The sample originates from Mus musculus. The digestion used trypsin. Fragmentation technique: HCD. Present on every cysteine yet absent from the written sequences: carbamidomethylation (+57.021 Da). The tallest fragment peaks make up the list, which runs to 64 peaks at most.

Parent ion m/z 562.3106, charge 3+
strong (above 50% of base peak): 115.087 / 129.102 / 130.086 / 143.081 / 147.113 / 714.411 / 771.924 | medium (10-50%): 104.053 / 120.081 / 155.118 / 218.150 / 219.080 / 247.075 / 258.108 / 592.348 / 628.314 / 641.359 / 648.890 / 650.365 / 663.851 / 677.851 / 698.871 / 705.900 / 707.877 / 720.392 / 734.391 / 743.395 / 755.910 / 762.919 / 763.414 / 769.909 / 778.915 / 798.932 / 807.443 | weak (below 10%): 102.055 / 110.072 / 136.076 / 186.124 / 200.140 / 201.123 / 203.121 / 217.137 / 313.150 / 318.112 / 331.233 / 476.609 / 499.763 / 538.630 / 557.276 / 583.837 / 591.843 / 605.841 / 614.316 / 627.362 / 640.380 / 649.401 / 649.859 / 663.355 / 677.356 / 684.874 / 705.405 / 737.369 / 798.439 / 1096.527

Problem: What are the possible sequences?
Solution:
* AADMLSGPRRAEVLAK (prob. 99%)

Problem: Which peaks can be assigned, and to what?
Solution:
147.113  y1
218.150  y2
331.233  y3
592.348  y11(2+)
648.890  y12(2+)
714.411  y13(2+)
476.609  y13(3+)
771.924  y14(2+)
807.443  y15(2+)
538.630  y15(3+)
143.081  b2
258.108  b3
628.314  b12(2+)
677.851  b13(2+)
734.391  b14(2+)
769.909  b15(2+)
129.102  y1-H2O
130.086  y1-NH3
200.140  y2-H2O
201.123  y2-NH3
583.837  y11-NH3(2+)
640.380  y12-NH3(2+)
705.405  y13-H2O(2+)
705.900  y13-NH3(2+)
762.919  y14-H2O(2+)
763.414  y14-NH3(2+)
798.439  y15-H2O(2+)
798.932  y15-NH3(2+)
115.087  a2
219.080  internal DM-CO
247.075  internal DM
318.112  internal ADM
102.055  imm E
104.053  imm M